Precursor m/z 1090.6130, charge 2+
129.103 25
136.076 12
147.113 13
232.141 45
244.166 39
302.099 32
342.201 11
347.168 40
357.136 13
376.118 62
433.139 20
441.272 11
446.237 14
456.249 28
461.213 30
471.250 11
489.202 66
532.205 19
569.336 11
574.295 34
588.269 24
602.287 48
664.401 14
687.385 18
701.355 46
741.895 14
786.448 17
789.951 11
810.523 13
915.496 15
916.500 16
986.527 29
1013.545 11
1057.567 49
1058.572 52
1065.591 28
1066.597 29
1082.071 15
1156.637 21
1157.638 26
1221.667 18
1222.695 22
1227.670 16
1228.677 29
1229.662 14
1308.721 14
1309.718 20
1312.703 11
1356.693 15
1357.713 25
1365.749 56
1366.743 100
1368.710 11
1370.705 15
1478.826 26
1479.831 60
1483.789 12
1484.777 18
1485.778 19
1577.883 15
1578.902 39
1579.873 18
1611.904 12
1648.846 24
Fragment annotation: 129.103 -> y1-H2O, 147.113 -> y1, 244.166 -> y2, 456.249 -> b4, 569.336 -> b5, 741.895 -> b13++, 810.523 -> b7, 1013.545 -> y9, 1370.705 -> y12, 1483.789 -> y13, 1611.904 -> y14
Best candidate: IVNEIKIEDLGEEVILEPK [90%]
Chemical formula: C98H166N22O33
Calculated mass: 2179.1988 Da
Bond coverage: 8 of 18
Organism: Methanococcus maripaludis
Apparently also in the isolation window: MEDIIVIGSGVGGSTVFKELK, charge 2, m/z 1090.09; its peaks: 376.118 -> b3, 489.202 -> b4, 602.287 -> b5, 664.401 -> y5, 701.355 -> b6, 1308.721 -> y13, 1365.749 -> y14, 1478.826 -> y15

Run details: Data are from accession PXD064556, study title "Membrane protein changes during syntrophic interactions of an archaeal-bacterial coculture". The study covers Nitratidesulfovibrio vulgaris str. Hildenborough and Methanococcus maripaludis S2. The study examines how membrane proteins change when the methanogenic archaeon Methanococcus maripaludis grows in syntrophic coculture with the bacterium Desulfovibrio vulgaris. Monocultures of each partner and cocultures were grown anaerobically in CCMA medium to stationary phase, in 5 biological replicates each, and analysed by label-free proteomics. The sample: treatment: monoculture; material: whole cells; medium: CCMA medium, anaerobic, 37 °C; time: stationary phase. Digestion of the proteins employed trypsin. Instrument used: Orbitrap Exploris 480. Fragmentation used: HCD.